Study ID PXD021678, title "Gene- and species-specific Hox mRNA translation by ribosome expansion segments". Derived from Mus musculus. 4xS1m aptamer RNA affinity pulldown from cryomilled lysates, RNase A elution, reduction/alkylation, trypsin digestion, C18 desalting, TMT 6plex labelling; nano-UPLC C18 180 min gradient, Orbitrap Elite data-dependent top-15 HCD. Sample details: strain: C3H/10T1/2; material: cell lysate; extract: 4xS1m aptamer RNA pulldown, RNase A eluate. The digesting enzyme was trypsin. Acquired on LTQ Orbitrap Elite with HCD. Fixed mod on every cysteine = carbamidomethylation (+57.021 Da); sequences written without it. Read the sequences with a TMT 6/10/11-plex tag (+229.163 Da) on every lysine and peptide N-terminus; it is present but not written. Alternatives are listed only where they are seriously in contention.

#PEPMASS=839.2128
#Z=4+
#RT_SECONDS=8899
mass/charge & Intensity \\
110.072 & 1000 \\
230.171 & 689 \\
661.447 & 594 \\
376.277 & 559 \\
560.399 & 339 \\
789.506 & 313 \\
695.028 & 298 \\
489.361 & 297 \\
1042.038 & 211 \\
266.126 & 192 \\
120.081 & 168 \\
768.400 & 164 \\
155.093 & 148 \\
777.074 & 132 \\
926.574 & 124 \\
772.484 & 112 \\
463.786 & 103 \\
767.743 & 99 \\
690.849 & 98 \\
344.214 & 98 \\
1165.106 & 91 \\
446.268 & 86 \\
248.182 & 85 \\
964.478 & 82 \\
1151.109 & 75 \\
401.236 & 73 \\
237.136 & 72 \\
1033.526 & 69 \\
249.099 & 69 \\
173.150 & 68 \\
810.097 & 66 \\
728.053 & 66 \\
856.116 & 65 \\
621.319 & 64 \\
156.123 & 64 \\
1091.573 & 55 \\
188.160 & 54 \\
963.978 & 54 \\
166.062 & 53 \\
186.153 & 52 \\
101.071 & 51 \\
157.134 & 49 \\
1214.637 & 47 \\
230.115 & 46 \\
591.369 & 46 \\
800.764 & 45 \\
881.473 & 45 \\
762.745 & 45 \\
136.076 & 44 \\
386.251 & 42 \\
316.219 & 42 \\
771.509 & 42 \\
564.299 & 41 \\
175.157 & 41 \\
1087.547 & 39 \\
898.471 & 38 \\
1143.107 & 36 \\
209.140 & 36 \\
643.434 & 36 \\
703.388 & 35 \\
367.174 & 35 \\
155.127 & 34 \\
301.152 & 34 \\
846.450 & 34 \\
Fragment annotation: [(376.277, "y1"), (489.361, "y2"), (560.399, "y3"), (661.447, "y4"), (789.506, "y5"), (463.786, "y6^2"), (344.214, "b1"), (401.236, "b2"), (564.299, "b3"), (621.319, "b4"), (881.473, "b6"), (690.849, "b10^2"), (1042.038, "b14^2"), (695.028, "b14^3"), (1091.573, "b15^2"), (728.053, "b15^3"), (1165.106, "b16^2"), (777.074, "b16^3"), (1214.637, "b17^2"), (810.097, "b17^3"), (898.471, "b19^3"), (643.434, "y4-18"), (772.484, "y5-17"), (386.251, "y5-18^2"), (1033.526, "b14-17^2"), (316.219, "a1"), (209.140, "int. VH-28"), (230.115, "int. QT"), (237.136, "int. VH"), (266.126, "int. HQ"), (301.152, "int. QTA"), (367.174, "int. HQT"), (703.388, "int. DTKE"), (101.071, "immonium Q"), (110.072, "immonium H"), (120.081, "immonium F"), (136.076, "immonium Y"), (230.171, "whole tag")]
Hits: {"NGYGFINRNDTKEDVFVHQTAIK": 0.99}
Modified residues: only the fixed ones; Share of listed intensity explained: 78%; Bonds covered: 15 of 22; Neutral mass: 3352.822 Da